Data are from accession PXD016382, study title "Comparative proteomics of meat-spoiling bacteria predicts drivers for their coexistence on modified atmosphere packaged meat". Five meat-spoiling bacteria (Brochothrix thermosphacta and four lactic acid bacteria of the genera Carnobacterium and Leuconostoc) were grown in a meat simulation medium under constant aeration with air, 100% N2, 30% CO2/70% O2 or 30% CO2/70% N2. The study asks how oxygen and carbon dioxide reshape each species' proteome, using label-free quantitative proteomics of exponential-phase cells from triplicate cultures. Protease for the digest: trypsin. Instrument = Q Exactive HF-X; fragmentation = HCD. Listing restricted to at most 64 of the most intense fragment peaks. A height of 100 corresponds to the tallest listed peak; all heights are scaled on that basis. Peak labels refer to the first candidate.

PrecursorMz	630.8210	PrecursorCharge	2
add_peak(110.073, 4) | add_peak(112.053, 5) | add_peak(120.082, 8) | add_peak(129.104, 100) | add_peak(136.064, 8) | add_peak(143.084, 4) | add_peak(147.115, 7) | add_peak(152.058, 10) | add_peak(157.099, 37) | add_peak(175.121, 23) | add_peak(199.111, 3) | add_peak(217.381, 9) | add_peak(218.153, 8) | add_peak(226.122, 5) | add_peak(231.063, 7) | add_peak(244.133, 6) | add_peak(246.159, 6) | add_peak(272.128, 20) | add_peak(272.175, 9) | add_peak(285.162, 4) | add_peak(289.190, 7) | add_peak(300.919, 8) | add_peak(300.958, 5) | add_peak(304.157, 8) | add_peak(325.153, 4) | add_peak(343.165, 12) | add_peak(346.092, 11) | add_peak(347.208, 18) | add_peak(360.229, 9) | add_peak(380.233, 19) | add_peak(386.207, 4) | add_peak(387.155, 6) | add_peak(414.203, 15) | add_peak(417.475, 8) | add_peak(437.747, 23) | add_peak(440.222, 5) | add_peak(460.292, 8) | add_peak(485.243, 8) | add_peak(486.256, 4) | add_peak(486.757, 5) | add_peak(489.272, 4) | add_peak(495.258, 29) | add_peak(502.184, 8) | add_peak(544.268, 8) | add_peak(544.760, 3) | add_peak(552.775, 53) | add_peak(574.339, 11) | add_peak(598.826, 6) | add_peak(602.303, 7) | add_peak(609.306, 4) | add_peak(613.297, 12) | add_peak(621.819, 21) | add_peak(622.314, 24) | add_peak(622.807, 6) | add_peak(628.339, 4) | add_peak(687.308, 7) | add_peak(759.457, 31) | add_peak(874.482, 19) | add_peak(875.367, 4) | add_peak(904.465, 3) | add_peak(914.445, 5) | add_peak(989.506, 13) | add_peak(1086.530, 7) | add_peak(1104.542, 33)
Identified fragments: 129.104: a2; 157.099: b2; 175.121: y1; 231.063: DD internal; 244.133: a3; 246.159: y2; 272.128: b3; 285.162: GNL internal; 346.092: DDD internal; 347.208: y3; 380.233: y7^2; 386.207: GNLT internal; 387.155: b4; 437.747: y8^2; 460.292: y4; 486.256: y9-H2O^2; 486.757: y9-H2O^2 iso1; 495.258: y9^2; 502.184: b5; 552.775: y10^2; 574.339: y5; 602.303: y11^2; 621.819: precursor-H2O^2; 622.314: precursor-NH3^2; 687.308: b7; 759.457: y7; 874.482: y8; 989.506: y9; 1086.530: y10-H2O; 1104.542: y10
Putative peptide: GVDDDKGNLTAR
Certainty: 99%
PTMs: none | Elemental formula: C50H85N17O21 | Precursor error: +13.4 ppm | Share of listed intensity explained: 71% | Backbone bonds with an ion: 10 of 11 | Order not shown by the fragments: K6-G7